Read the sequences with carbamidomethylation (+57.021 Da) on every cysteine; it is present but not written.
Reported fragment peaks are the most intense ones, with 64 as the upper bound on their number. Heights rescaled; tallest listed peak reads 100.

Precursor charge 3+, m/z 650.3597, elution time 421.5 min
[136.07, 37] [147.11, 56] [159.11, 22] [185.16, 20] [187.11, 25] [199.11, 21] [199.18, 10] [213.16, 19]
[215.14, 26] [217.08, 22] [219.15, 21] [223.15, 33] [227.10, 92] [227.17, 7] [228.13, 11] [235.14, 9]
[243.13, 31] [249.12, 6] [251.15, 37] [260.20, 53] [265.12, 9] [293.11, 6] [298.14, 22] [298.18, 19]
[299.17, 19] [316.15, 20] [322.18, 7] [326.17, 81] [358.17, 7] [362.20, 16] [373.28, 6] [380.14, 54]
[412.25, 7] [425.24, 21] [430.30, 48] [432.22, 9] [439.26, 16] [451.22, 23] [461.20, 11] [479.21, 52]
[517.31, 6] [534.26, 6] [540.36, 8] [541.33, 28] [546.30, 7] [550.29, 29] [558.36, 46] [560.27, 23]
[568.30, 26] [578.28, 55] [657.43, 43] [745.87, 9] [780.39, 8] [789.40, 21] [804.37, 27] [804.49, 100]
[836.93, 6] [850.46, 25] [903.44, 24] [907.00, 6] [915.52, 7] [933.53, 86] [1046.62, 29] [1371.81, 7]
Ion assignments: 147.11 -> y(1), 260.20 -> y(2), 373.28 -> y(3), 430.30 -> y(4), 558.36 -> y(5), 657.43 -> y(6), 804.49 -> y(7), 933.53 -> y(8), 1046.62 -> y(9), 187.11 -> b(2), 316.15 -> b(3), 479.21 -> b(4), 578.28 -> b(5), 804.37 -> b(7), 903.44 -> b(8), 541.33 -> y(5)-NH3, 915.52 -> y(8)-H2O, 298.14 -> b(3)-H2O, 461.20 -> b(4)-H2O, 560.27 -> b(5)-H2O, 159.11 -> a(2), 451.22 -> a(4), 550.29 -> a(5), 185.16 -> internal VI-CO, 199.11 -> internal PE-CO, 199.18 -> internal II-CO, 213.16 -> internal VI, 215.14 -> internal IE-CO, 217.08 -> internal SE, 227.10 -> internal PE, 227.17 -> internal II, 228.13 -> internal VQ, 243.13 -> internal IE, 265.12 -> internal EY-CO, 293.11 -> internal EY, 299.17 -> internal QGI, 326.17 -> internal VPE, 380.14 -> internal SEY, 412.25 -> internal QGII, 425.24 -> internal VPEV, 432.22 -> internal FVQG, 439.26 -> internal PEVI, 568.30 -> internal PEVIE, 136.07 -> imm. Y
Putative IDs: {"VSEYVPEVIEFVQGIIK": "99%"}
Chemical formula: C92H145N19O27 | Calculated mass: 1948.0557 Da | Intensity explained: 84% | Bond coverage: 14 of 16 | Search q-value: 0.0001 | From protein: Cysteine--tRNA ligase, cytoplasmic (TRIADDRAFT_51757, B3RKT4)

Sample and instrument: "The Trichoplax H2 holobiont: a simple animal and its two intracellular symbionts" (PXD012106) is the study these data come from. The sample comes from Trichoplax sp. H2. Sample details: material: whole animals. Proteins were subjected to digestion with trypsin. Instrument and fragmentation method: Q Exactive, HCD.